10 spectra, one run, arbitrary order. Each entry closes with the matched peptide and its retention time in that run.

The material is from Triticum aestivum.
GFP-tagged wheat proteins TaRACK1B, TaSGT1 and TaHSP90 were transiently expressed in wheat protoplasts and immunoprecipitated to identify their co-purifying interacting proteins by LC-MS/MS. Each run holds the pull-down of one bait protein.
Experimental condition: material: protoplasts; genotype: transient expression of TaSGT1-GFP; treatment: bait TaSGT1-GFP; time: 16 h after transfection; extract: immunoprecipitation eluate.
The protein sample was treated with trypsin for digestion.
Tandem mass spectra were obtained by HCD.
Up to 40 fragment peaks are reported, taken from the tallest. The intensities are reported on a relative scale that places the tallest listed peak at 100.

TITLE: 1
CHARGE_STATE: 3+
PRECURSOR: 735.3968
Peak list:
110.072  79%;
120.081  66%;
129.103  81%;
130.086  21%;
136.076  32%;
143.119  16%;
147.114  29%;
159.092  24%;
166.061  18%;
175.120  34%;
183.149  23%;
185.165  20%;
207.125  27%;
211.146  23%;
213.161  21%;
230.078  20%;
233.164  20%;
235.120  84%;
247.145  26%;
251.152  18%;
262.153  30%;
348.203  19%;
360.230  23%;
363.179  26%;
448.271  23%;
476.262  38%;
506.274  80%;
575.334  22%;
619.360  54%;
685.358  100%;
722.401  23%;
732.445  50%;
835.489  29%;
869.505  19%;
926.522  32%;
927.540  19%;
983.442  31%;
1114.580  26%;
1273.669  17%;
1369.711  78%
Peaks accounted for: 175.120: y1+; 262.153: y2+; 506.274: y4+; 619.360: y5+; 732.445: y6+; 869.505: y7+; 926.522: y8+; 1114.580: y10+; 1369.711: y13+; 685.358: y13++; 363.179: b4+; 476.262: b5+; 575.334: b6+; 722.401: b7+; 835.489: b8+; 448.271: a5+; 183.149: int. IP-CO; 185.165: int. LV-CO; 207.125: int. PH-CO; 211.146: int. IP; 213.161: int. LV; 235.120: int. PH; 247.145: int. VF; 251.152: int. HL; 348.203: int. PHL; 360.230: int. LVF; 110.072: imm H; 120.081: imm F
Possible identities:
* GAPHLVFIPSAGMGHLLPFSR	near certain
Eluted at 57.6 min

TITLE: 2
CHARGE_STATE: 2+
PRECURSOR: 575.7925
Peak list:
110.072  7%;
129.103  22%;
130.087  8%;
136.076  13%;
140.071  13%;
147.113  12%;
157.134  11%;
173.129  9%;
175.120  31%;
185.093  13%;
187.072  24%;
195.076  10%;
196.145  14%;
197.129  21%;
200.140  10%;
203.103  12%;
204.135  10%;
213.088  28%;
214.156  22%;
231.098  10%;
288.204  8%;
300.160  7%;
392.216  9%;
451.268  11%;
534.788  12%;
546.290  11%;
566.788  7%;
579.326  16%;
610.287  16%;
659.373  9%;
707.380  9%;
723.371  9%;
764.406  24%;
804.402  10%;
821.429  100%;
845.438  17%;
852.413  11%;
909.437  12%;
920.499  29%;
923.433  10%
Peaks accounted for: 147.113: y1+; 204.135: y2+; 392.216: y4+; 610.287: y6+; 723.371: y7+; 852.413: y8+; 909.437: y9+; 129.103: y1-H2O+; 130.087: y1-NH3+; 546.290: y6-CH4SO+; 659.373: y7-CH4SO+; 845.438: y9-CH4SO+; 214.156: a2+; 566.788: prec-H2O++
Possible identities:
* QLGELAM[+15.9949]STGK	near certain
Eluted at 22.4 min

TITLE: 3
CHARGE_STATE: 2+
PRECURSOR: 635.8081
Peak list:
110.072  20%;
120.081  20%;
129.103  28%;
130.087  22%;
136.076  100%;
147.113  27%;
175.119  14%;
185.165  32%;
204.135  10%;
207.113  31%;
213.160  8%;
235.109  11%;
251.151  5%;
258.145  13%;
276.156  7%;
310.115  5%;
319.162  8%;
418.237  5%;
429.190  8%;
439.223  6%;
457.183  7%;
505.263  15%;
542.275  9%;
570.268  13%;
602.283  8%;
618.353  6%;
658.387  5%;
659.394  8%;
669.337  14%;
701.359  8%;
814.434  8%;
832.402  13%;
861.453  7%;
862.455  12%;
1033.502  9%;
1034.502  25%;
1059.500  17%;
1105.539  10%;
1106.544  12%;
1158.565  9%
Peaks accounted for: 147.113: y1+; 276.156: y2+; 439.223: y3+; 602.283: y4+; 814.434: y6+; 457.183: b4+; 570.268: b5+; 669.337: b6+; 832.402: b7+; 129.103: y1-H2O+; 130.087: y1-NH3+; 258.145: y2-H2O+; 1105.539: y9-H2O+; 429.190: a4+; 542.275: a5+; 185.165: int. LV-CO; 213.160: int. LV; 251.151: int. HL; 310.115: int. GDH; 110.072: imm H; 120.081: imm F; 136.076: imm Y; 1106.544: y9-H2O+ iso1
Possible identities:
* FGDHLVYYEK	near certain
Eluted at 28.8 min

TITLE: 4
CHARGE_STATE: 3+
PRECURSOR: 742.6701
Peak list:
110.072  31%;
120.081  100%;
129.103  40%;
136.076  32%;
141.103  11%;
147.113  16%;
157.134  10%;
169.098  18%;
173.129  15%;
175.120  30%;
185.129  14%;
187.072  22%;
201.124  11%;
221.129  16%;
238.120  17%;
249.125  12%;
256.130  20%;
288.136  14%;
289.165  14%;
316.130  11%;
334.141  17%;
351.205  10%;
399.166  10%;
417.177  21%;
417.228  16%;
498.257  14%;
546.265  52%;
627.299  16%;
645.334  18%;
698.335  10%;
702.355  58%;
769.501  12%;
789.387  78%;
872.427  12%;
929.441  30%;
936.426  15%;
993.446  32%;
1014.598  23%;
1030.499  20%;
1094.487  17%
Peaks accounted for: 175.120: y1+; 289.165: y2+; 546.265: y4+; 645.334: y5+; 702.355: y6+; 789.387: y7+; 936.426: y8+; 993.446: y9+; 1094.487: y10+; 187.072: b2+; 334.141: b3+; 872.427: y8-CH4SO+; 929.441: y9-CH4SO+; 1030.499: y10-CH4SO+; 316.130: b3-H2O+; 417.177: b4-H2O+; 141.103: int. PA-CO; 169.098: int. PA; 173.129: int. SI-CO; 201.124: int. SI; 221.129: int. FT-CO; 238.120: int. PAS-H2O; 249.125: int. FT; 256.130: int. PAS; 498.257: int. PASIE; 627.299: int. PASIEE; 120.081: imm F
Possible identities:
* EGFTPASIEEATGM[+15.9949]SGVEQNR	near certain
Eluted at 44.7 min

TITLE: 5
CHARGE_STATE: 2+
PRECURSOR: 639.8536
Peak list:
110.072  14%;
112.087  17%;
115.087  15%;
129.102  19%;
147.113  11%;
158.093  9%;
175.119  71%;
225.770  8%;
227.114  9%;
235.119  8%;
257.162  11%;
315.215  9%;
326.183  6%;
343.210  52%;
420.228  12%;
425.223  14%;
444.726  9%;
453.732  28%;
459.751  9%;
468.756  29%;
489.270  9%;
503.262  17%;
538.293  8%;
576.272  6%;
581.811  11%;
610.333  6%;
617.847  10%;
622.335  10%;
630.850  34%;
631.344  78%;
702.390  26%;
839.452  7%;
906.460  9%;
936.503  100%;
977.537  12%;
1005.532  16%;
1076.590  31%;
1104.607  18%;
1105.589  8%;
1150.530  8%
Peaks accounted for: 175.119: y1+; 702.390: y7+; 839.452: y8+; 420.228: y8++; 936.503: y9+; 468.756: y9++; 343.210: b3+; 425.223: b8++; 906.460: b9+; 453.732: b9++; 1005.532: b10+; 503.262: b10++; 1104.607: b11+; 158.093: y1-NH3+; 257.162: y2-NH3+; 459.751: y9-H2O++; 538.293: y10-NH3++; 581.811: y11-NH3++; 326.183: b3-NH3+; 444.726: b9-H2O++; 315.215: a3+; 977.537: a10+; 630.850: prec-H2O++; 631.344: prec-NH3++; 235.119: int. PH; 110.072: imm H; 112.087: imm R-NH3
Possible identities:
* VSRPHGNTGVVR	near certain
Eluted at 10.8 min

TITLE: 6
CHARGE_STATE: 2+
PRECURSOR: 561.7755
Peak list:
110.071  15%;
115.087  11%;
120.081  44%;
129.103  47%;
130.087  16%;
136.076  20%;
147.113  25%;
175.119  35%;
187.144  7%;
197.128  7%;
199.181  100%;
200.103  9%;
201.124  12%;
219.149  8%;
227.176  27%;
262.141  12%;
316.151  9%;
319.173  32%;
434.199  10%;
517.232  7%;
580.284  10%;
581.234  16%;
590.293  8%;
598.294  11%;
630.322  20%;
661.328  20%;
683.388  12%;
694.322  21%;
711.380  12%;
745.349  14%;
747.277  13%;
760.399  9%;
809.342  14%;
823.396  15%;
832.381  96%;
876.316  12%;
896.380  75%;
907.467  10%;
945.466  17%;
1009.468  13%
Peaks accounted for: 175.119: y1+; 319.173: y3+; 434.199: y4+; 581.234: y5+; 694.322: y6+; 809.342: y7+; 896.380: y8+; 1009.468: y9+; 227.176: b2+; 630.322: y6-CH4SO+; 745.349: y7-CH4SO+; 832.381: y8-CH4SO+; 945.466: y9-CH4SO+; 199.181: a2+; 316.151: int. LSD
Possible identities:
* LLSDLM[+15.9949]DGSR	near certain
Eluted at 29.5 min

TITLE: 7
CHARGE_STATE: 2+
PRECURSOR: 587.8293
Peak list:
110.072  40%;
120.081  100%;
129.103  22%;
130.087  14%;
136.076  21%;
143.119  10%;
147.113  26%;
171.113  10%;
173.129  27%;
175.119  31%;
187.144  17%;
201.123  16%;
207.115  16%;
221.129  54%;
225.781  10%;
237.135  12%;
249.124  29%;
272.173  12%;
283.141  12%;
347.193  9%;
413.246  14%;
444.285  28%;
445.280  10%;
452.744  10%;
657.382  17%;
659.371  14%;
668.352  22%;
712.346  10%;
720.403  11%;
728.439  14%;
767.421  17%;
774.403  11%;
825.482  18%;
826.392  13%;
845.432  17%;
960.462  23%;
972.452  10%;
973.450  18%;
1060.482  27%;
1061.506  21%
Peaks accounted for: 147.113: y1+; 444.285: y4+; 272.173: y5++; 657.382: y6+; 728.439: y7+; 825.482: y8+; 413.246: y8++; 249.124: b2+; 129.103: y1-H2O+; 130.087: y1-NH3+; 221.129: a2+; 173.129: int. SL-CO; 201.123: int. SL; 283.141: int. PAN; 120.081: imm F
Possible identities:
* TFTPANVPSLK	near certain
Eluted at 37.9 min

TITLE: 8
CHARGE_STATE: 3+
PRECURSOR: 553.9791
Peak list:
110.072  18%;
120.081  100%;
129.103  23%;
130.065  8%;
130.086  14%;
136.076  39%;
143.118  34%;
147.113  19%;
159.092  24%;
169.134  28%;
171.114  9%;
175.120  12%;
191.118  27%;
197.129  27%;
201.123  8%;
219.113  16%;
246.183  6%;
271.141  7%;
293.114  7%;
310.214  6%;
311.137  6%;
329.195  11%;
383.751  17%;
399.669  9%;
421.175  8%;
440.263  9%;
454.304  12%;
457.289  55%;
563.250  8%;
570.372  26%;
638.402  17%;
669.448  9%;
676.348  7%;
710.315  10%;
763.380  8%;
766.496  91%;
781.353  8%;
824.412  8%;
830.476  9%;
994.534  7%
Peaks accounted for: 147.113: y1+; 457.289: y4+; 570.372: y5+; 669.448: y6+; 766.496: y7+; 383.751: y7++; 219.113: b2+; 710.315: b6+; 781.353: b7+; 129.103: y1-H2O+; 130.086: y1-NH3+; 440.263: y4-NH3+; 191.118: a2+; 169.134: int. PV-CO; 197.129: int. PV; 271.141: int. QAA; 293.114: int. YE; 310.214: int. IPV; 421.175: int. YEQ; 120.081: imm F; 136.076: imm Y
Possible identities:
* FAYEQAAIPVIPGRK	near certain
Eluted at 41.2 min

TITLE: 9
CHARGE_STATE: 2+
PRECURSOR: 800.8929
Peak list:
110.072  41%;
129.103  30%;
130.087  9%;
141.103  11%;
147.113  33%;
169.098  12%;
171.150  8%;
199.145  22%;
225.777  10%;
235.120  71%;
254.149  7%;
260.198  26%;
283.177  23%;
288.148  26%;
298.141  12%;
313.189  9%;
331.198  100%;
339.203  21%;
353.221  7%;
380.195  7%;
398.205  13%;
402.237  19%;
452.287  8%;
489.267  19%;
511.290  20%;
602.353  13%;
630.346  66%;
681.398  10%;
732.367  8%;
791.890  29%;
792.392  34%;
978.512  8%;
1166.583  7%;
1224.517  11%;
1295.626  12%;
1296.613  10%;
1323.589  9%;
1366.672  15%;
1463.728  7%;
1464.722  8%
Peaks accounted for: 147.113: y1+; 260.198: y2+; 978.512: y9+; 1166.583: y11+; 1295.626: y12+; 1366.672: y13+; 1463.728: y14+; 732.367: y14++; 235.120: b2+; 129.103: y1-H2O+; 130.087: y1-NH3+; 288.148: b3-H2O+; 1224.517: b12-H2O+; 1323.589: b13-H2O+; 791.890: prec-H2O++; 141.103: int. PA-CO; 169.098: int. PA; 298.141: int. PAE; 110.072: imm H; 792.392: prec-H2O++ iso1; 1464.722: y14+ iso1
Possible identities:
* HPAESTSTTNESVLK	near certain
Eluted at 18.5 min

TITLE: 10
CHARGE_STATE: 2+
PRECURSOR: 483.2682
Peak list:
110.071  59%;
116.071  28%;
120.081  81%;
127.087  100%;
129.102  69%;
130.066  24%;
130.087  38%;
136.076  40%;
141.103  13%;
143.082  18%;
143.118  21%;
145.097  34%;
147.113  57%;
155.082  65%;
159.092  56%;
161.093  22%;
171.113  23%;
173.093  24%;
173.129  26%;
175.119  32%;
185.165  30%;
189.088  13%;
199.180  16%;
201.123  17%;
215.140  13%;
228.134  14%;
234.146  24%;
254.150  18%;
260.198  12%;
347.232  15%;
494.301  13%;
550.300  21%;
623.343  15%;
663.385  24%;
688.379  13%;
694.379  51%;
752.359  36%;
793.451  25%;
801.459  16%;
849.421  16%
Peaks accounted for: 147.113: y1+; 234.146: y2+; 347.232: y3+; 494.301: y4+; 623.343: y5+; 694.379: y6+; 793.451: y7+; 173.093: b2+; 129.102: y1-H2O+; 130.087: y1-NH3+; 155.082: b2-H2O+; 254.150: b3-H2O+; 145.097: a2+; 120.081: imm F
Possible identities:
* ATVAEFLSK	near certain
Eluted at 36.2 min